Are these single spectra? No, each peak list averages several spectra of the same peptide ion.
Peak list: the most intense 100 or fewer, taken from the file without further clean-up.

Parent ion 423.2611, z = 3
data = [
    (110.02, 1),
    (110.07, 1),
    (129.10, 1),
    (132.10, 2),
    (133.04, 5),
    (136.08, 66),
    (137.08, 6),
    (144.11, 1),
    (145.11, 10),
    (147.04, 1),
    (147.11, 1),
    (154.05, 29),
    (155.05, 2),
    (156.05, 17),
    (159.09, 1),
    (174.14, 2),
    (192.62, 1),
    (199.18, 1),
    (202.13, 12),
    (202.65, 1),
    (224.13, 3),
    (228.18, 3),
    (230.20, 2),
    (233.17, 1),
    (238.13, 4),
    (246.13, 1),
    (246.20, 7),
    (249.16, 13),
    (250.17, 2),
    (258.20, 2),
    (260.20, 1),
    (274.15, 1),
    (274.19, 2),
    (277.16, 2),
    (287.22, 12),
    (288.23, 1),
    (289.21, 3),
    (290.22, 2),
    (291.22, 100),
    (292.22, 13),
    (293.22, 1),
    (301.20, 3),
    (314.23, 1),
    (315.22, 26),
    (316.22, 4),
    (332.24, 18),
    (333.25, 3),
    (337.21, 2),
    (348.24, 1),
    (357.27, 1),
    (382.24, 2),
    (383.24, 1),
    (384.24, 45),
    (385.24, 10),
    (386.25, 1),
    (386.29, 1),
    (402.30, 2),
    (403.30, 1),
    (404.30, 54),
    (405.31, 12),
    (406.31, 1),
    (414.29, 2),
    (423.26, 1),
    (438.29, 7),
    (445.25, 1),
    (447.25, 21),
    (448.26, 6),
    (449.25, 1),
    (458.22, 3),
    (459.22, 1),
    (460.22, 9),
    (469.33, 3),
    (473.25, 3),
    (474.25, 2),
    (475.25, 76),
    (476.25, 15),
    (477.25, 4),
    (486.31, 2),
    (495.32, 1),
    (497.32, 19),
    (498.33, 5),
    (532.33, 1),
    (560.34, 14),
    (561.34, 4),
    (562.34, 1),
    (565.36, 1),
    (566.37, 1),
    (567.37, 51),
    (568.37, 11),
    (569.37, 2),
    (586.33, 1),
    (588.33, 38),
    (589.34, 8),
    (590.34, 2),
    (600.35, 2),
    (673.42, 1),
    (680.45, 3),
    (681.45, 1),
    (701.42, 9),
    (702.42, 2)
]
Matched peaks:
133.04  immonium C(cam)
136.08  immonium Y
137.08  immonium Y 13C
145.11  tag ion
174.14  a1
202.13  b1
202.65  y2++
249.16  int(IY-CO)
250.17  int(IY-CO) 13C
274.19  y1-NH3
277.16  int(IY)
287.22  a2
288.23  a2 13C
291.22  y1
292.22  y1 13C
293.22  y1 13C2
315.22  b2
316.22  b2 13C
386.29  y2-H2O
404.30  y2
405.31  y2 13C
406.31  y2 13C2
423.26  parent+++
447.25  a3
448.26  a3 13C
449.25  a3 13C2
475.25  b3
476.25  b3 13C
477.25  b3 13C2
560.34  a4
561.34  a4 13C
562.34  a4 13C2
567.37  y3
568.37  y3 13C
569.37  y3 13C2
588.33  b4
589.34  b4 13C
590.34  b4 13C2
673.42  a5
680.45  y4
681.45  y4 13C
701.42  b5
702.42  b5 13C
Putative IDs:
- [iTRAQ4plex]-GLC[Carbamidomethyl]LIYLK[iTRAQ4plex] | 99%
Modified residues: an iTRAQ 4-plex tag on the N-terminus, carbamidomethylation on C3 and an iTRAQ 4-plex tag on K8; Formula: C54[13C]6H102N12[15N]2O13S; Calculated monoisotopic mass: 1266.7614 Da; Cleavages seen: 7 of 7

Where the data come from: The sample was taken from Plasmodium falciparum. For these spectra the fragmentation method was HCD.